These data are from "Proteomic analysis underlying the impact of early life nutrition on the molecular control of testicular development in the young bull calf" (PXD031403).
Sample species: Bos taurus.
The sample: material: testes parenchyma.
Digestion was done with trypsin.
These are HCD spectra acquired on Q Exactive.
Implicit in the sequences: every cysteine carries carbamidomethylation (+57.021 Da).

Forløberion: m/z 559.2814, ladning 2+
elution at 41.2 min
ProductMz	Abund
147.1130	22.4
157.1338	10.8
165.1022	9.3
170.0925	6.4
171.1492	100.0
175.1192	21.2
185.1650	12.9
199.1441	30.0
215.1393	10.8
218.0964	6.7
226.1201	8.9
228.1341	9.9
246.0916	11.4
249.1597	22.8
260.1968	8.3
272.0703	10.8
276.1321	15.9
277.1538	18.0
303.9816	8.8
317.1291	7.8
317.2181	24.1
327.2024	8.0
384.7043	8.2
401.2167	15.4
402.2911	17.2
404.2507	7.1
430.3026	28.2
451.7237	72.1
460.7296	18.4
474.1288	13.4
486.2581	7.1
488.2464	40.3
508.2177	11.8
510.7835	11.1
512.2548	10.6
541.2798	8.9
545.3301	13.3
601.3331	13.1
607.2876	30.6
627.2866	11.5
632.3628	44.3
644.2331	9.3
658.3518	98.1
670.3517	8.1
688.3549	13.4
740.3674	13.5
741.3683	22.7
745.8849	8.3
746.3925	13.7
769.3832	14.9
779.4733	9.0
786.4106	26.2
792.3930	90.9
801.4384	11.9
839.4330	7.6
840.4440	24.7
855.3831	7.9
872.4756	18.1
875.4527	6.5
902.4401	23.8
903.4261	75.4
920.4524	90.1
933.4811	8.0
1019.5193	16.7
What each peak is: 175.1192 [y1], 218.0964 [a2], 246.0916 [b2], 317.1291 [b3], 541.2798 [y4], 688.3549 [y5], 801.4384 [y6], 872.4756 [y7]
Call: NMALFTHQR
Reliability: probable
Mods: none | Molecular formula: C48H76N16O13S | Theoretical neutral mass: 1116.5498 Da | Cleavages seen: 5 of 8 | Protein's organism: Bos taurus | Observed mass: 1116.548 Da | Order not fixed by the main ion series: N1-M2, T6-Q8
Likely co-fragmented peptide: VVQCSDLGLK/2 at m/z 559.80, with 147.1130 [y1], 199.1441 [b2], 260.1968 [y2], 317.2181 [y3], 327.2024 [b3], 430.3026 [y4], 545.3301 [y5], 632.3628 [y6], 792.3930 [y7], 920.4524 [y8], 1019.5193 [y9]